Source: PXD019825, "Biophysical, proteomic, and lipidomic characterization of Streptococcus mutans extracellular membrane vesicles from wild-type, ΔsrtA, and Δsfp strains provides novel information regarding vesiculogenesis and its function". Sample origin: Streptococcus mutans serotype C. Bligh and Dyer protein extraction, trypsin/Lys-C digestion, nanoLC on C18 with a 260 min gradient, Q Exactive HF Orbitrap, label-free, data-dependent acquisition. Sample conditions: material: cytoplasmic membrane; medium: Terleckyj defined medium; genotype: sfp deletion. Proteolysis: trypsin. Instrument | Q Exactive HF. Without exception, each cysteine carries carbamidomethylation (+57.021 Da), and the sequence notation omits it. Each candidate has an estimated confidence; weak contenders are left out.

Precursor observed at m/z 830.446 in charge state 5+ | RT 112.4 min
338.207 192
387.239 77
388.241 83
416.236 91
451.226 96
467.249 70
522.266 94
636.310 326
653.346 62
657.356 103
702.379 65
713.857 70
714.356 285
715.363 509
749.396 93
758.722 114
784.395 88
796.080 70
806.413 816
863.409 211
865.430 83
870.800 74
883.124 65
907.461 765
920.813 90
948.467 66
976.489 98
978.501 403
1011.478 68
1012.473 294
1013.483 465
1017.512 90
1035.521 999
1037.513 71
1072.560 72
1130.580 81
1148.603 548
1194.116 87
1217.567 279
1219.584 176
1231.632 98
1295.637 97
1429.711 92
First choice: QIIEFGNPKPLLATEIPEREHVDLIM(ox)LGATGLNAFER
Conf.: fairly confident, 90%
Order not shown by the fragments: Q1-I25, F35-R37
Fragment annotation:
338.207,b3-NH3
451.226,y3
467.249,b4-NH3
522.266,y4
636.310,y5
749.396,y6
784.395,b7-H2O
806.413,y7
907.461,y8
978.501,y9
1017.512,y10-H2O
1035.521,y10
1148.603,y11
1231.632,y12-CH4SO
1295.637,y12